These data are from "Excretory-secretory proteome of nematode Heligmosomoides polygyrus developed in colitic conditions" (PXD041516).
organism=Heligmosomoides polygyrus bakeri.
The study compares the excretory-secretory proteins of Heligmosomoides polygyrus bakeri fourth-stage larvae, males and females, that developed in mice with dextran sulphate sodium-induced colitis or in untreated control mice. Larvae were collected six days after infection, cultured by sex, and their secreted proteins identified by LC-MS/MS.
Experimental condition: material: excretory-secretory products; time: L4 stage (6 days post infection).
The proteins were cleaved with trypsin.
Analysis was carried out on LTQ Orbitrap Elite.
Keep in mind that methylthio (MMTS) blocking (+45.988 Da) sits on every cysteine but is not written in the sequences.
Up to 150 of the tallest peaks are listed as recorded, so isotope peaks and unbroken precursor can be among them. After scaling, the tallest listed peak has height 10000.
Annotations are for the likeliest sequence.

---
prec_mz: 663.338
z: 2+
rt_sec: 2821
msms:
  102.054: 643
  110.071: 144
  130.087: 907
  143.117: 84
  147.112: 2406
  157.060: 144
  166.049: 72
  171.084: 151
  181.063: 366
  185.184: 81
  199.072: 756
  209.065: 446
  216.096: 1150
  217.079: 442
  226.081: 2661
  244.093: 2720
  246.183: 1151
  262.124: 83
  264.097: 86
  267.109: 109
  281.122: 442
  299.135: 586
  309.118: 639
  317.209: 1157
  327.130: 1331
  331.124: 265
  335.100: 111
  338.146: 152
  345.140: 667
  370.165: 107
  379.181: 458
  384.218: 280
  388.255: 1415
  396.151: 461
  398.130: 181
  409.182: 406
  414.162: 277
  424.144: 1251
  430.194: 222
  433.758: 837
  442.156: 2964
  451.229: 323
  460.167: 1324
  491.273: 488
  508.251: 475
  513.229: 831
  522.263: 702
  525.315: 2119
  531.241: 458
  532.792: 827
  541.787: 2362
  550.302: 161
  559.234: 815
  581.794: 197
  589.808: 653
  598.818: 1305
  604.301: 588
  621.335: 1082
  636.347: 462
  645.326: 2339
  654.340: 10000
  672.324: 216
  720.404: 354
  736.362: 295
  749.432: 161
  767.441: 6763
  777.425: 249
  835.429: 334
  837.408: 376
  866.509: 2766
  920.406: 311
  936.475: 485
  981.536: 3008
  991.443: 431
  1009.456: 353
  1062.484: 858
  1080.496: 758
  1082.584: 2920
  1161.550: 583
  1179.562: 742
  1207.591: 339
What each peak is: [(147.112, "y(1) +K"), (246.183, "y(2) +V"), (388.255, "y(4) +AA"), (525.315, "y(5) +H"), (767.441, "y(7) +IE"), (866.509, "y(8) +V"), (433.758, "y(8)^2"), (981.536, "y(9) +D"), (491.273, "y(9)^2"), (1082.584, "y(10) +T"), (598.818, "y(11)^2 +N"), (244.093, "b(2) +EN"), (345.140, "b(3) +T"), (460.167, "b(4) +D"), (559.234, "b(5) +V"), (672.324, "b(6) +I"), (1009.456, "b(9) +EHA"), (1080.496, "b(10) +A"), (1179.562, "b(11) +V"), (130.087, "y(1)-17"), (636.347, "y(6)-18"), (749.432, "y(7)-18"), (532.792, "y(10)-18^2"), (589.808, "y(11)-18^2"), (226.081, "b(2)-18"), (327.130, "b(3)-18"), (442.156, "b(4)-18"), (920.406, "b(8)-18"), (991.443, "b(9)-18"), (1062.484, "b(10)-18"), (1161.550, "b(11)-18"), (102.054, "a(1)"), (216.096, "a(2)"), (531.241, "a(5)"), (267.109, "internal EH"), (331.124, "internal NTD"), (338.146, "internal EHA"), (409.182, "internal EHAA"), (430.194, "internal NTDV"), (451.229, "internal IEHA"), (110.071, "imm H")]
Candidate: ENTDVIEHAAVK (almost certain)
Chemical formula: C56H92N16O21; Monoisotopic mass: 1324.6623 Da; Source protein: Cystatin domain-containing protein (HPBE_LOCUS10395, A0A183FRE4); Protein positions: 168-179